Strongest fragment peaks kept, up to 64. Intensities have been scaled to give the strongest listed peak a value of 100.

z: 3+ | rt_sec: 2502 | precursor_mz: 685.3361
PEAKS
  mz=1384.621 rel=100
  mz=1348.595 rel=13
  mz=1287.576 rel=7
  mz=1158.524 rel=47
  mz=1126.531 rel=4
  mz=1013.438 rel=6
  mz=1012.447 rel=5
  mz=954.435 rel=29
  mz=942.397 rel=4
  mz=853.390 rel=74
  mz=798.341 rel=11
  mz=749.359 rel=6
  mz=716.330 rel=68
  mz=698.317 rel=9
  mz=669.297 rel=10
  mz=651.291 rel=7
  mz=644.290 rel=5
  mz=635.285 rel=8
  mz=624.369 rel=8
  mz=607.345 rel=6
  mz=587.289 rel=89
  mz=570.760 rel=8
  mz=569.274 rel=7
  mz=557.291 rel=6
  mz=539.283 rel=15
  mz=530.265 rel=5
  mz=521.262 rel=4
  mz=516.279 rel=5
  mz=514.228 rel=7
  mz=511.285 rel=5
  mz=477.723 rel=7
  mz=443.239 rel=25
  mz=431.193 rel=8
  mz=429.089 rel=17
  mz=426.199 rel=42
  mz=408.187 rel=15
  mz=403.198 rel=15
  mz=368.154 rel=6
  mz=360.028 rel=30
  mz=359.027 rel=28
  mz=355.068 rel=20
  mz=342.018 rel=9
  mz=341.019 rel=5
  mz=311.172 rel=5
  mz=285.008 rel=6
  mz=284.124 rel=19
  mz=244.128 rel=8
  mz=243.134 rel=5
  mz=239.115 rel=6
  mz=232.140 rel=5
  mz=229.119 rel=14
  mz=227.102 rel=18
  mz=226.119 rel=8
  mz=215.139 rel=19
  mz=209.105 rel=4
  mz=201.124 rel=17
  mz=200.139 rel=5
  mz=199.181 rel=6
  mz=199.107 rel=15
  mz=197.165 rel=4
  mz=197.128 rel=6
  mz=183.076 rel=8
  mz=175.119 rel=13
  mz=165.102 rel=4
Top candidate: EAKDLLPEGFTHEGSPNGR (0.99)
Mods: none
Elemental formula: C88H136N26O31
Precursor mass error: -0.0 ppm
Explained intensity: 71%
Bond coverage: 12 of 18
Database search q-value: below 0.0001
Observed mass: 2052.986 Da
Ion assignments: y1 (175.12), b2-H2O (183.08), internal-PE-CO (199.11), internal-AK (200.14), internal-DL-CO (201.12), internal-PE (227.10), internal-DL (229.12), y2 (232.14), internal-TH (239.12), internal-KD (244.13), internal-PEG (284.12), b3-H2O (311.17), internal-THE (368.15), b4-H2O (426.20), internal-PEGF (431.19), y4 (443.24), y9²⁺ (477.72), y5 (530.27), b5-H2O (539.28), b5 (557.29), y6-H2O (569.27), y11-H2O²⁺ (570.76), y6 (587.29), y12-H2O²⁺ (635.29), y12²⁺ (644.29), internal-PEGFTH (669.30), y7-H2O (698.32), y7 (716.33), y14²⁺ (749.36), y8 (853.39), y9 (954.44), y11 (1158.52), y12 (1287.58), y13 (1384.62)

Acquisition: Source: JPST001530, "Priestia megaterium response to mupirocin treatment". The biological material was derived from Priestia megaterium NBRC 15308 = ATCC 14581. Recorded for this sample: strain: NBRC 15308 (ATCC 14581). Enzymatic digestion was performed using trypsin. The spectra were recorded on Q Exactive.